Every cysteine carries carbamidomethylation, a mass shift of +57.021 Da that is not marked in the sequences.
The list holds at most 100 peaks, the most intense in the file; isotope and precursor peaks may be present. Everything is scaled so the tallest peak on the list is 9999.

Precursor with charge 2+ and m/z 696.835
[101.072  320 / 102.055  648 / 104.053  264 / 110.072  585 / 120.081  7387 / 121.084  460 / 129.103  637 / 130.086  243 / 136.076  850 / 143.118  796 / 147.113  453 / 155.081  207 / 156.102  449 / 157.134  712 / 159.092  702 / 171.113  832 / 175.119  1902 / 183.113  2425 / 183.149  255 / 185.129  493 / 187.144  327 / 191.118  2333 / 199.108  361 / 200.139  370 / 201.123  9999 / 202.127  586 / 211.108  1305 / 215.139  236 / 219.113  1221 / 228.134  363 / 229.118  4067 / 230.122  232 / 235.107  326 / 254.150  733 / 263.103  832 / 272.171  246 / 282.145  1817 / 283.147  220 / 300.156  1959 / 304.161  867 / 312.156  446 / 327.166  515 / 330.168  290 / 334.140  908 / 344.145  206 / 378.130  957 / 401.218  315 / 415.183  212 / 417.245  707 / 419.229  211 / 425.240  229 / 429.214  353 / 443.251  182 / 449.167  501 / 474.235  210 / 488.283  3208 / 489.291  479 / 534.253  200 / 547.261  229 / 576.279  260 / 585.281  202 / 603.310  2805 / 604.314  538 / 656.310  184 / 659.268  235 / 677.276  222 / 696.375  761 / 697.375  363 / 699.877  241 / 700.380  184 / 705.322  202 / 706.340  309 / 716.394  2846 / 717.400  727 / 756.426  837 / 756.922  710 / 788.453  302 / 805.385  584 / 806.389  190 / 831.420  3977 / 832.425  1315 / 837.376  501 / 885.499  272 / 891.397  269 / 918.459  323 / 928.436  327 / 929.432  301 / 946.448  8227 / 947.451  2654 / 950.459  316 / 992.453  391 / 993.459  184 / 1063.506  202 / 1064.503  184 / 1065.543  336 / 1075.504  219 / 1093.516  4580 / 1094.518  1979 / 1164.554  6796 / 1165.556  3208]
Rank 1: EVAFDDLDALER
How sure: firm
Modified residues: none | Molecular formula: C60H93N15O23 | Order taken from the database: E1-V2
Fragment assignments:
175.12,y1+
304.16,y2+
417.25,y3+
488.28,y4+
603.31,y5+
716.39,y6+
831.42,y7+
946.45,y8+
1093.52,y9+
547.26,y9++
1164.55,y10+
229.12,b2+
300.16,b3+
677.28,b6+
928.44,y8-H2O+
1075.50,y9-H2O+
211.11,b2-H2O+
282.15,b3-H2O+
429.21,b4-H2O+
659.27,b6-H2O+
102.06,a1+
201.12,a2+
143.12,internal VA-CO
157.13,internal AL-CO
171.11,internal VA
185.13,internal AL
191.12,internal AF-CO
219.11,internal AF
235.11,internal FD-CO
263.10,internal FD
334.14,internal AFD
344.15,internal DDL
378.13,internal FDD
415.18,internal DLDA
449.17,internal AFDD
120.08,F immonium
121.08,F immonium isotope
202.13,a2+ isotope
230.12,b2+ isotope
283.15,b3-H2O+ isotope
489.29,y4+ isotope
604.31,y5+ isotope
717.40,y6+ isotope
832.43,y7+ isotope
929.43,y8-H2O+ isotope
947.45,y8+ isotope
1094.52,y9+ isotope
1165.56,y10+ isotope

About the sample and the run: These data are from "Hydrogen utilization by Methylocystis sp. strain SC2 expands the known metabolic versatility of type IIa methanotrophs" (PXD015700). Organism: Methylocystis hydrogenophila. Conditions of this sample: strain: SC2; material: cells. Digestion: trypsin. Instrument used: Q Exactive.